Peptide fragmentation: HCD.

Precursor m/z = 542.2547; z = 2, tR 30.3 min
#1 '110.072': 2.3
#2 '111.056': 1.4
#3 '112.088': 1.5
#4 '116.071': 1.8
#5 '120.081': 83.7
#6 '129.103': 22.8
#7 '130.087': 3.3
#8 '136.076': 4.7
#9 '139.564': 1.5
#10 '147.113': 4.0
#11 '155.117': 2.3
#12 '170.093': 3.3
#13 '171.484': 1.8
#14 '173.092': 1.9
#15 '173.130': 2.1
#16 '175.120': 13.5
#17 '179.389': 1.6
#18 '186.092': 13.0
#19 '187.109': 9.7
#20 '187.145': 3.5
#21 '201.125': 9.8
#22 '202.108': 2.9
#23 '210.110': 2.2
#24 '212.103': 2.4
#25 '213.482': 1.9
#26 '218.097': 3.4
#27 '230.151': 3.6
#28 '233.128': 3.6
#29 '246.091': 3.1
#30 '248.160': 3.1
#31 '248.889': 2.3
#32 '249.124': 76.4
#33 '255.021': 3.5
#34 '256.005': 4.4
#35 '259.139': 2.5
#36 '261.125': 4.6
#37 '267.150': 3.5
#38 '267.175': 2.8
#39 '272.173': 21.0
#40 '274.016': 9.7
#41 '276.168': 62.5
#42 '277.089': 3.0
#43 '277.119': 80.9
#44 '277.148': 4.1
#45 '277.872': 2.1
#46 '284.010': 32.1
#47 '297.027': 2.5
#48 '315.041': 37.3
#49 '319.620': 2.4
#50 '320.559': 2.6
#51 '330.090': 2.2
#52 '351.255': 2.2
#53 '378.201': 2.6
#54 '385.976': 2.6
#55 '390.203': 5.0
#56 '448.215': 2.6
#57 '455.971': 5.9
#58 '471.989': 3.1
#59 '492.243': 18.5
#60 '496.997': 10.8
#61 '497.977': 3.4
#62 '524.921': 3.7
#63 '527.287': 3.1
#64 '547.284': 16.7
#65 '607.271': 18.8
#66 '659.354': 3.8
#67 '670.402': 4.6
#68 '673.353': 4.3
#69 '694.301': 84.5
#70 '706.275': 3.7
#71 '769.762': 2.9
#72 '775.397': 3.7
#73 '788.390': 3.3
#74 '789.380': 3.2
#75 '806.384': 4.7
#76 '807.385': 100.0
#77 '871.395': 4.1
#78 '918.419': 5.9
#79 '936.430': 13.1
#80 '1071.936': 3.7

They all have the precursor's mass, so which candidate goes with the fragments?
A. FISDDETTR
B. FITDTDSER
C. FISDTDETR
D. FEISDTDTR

Which one? D, FEISDTDTR.

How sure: 0.99
Matched peaks:
112.09 immonium R-NH3
120.08 immonium F
173.13 int. IS-CO
175.12 y1
201.13 int. IS
249.12 a2
259.14 y2-NH3
276.17 y2
277.12 b2
390.20 b3
492.24 y4
607.27 y5
694.30 y6
789.38 y7-H2O
807.39 y7
918.42 y8-H2O
936.43 y8